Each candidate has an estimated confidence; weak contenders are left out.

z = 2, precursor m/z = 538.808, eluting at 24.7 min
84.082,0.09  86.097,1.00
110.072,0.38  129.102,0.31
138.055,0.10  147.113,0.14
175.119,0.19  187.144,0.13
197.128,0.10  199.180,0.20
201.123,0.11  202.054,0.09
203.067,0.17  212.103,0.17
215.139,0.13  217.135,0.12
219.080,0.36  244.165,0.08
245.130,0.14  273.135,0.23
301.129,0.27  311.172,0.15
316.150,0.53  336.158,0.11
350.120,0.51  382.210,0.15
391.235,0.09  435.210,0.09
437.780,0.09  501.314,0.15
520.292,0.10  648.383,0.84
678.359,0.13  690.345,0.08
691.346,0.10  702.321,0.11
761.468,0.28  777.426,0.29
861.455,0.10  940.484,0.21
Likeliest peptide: SDLIFTRPK
Conf.: secure
Chemical formula: C49H81N13O14; Theoretical neutral mass: 1075.6026 Da; Intensity explained: 43%; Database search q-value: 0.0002; Protein match: Piwi (PSYICH_LOCUS14431, A0A9P0D8T4); Location: 134-142; Observed mass: 1075.601 Da; Order not fixed by the main ion series: S1-D2, T6-R7
Peak annotations: 147.113 is y1+; 244.165 is y2+; 501.314 is y4+; 648.383 is y5+; 761.468 is y6+; 437.780 is y7++; 203.067 is b2+; 316.150 is b3+; 129.102 is y1-H2O+; 84.082 is imm(K-NH3); 86.097 is imm(L/I)

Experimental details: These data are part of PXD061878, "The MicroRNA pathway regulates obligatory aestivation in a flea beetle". The sample was taken from Psylliodes chrysocephalus. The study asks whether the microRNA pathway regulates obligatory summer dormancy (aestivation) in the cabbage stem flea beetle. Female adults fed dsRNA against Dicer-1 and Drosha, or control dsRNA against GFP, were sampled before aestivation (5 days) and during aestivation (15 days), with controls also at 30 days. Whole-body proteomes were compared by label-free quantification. The sample: material: whole body, adult females (pool of 4). Peptides were produced with trypsin as the protease. Spectra from Q Exactive, fragmentation method HCD.